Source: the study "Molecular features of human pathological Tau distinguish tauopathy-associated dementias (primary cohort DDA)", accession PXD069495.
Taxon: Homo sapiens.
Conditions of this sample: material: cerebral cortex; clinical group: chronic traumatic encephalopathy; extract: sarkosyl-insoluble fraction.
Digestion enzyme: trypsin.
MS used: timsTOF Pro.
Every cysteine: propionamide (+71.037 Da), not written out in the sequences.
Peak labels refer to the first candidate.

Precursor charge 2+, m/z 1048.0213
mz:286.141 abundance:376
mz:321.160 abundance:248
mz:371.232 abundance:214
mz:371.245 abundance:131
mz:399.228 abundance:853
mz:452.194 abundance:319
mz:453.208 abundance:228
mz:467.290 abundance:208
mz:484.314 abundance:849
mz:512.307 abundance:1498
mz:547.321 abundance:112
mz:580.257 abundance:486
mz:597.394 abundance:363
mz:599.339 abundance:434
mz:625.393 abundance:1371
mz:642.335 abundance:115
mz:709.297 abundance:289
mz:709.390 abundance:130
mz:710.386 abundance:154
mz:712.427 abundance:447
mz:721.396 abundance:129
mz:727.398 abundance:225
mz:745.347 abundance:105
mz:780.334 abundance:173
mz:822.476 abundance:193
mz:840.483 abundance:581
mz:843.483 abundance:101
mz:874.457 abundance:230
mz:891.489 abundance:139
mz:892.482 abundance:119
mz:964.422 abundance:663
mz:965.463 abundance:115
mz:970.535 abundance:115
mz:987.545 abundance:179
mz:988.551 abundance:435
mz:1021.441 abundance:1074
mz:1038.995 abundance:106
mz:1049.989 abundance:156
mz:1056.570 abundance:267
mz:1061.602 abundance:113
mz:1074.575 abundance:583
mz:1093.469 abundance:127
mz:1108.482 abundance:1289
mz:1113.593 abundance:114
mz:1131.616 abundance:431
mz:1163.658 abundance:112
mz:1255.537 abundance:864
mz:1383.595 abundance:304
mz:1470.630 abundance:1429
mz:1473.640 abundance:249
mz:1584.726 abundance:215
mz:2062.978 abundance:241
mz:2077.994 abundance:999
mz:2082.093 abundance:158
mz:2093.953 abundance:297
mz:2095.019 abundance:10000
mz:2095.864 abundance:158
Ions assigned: 2095.019 -> precursor; 512.307 -> b5; 1470.630 -> y13; 625.393 -> b6; 1108.482 -> y10; 1021.441 -> y9; 1255.537 -> y11; 399.228 -> b4; 484.314 -> a5; 964.422 -> y8; 1074.575 -> b10; 840.483 -> b8; 580.257 -> y4; 712.427 -> b7; 1131.616 -> b11; 286.141 -> b3; 597.394 -> a6; 452.194 -> y3; 1383.595 -> y12; 709.297 -> y5; 1056.570 -> b10-H2O; 321.160 -> y2; 822.476 -> b8-H2O; 987.545 -> b9; 780.334 -> y6; 970.535 -> b9-NH3; 1113.593 -> b11-H2O; 1038.995 -> precursor-H2O++
Best hit: LGDLLISQFSGPSAEQMCK
How sure: 0.99
PTMs: only the fixed ones
Elemental formula: C90H147N23O30S2
Error: +7.4 ppm
Backbone bonds with an ion: 14 of 18
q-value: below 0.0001
Species: Homo sapiens
Residues whose order the peaks leave open: L1-D3, P12-S13, C18-K19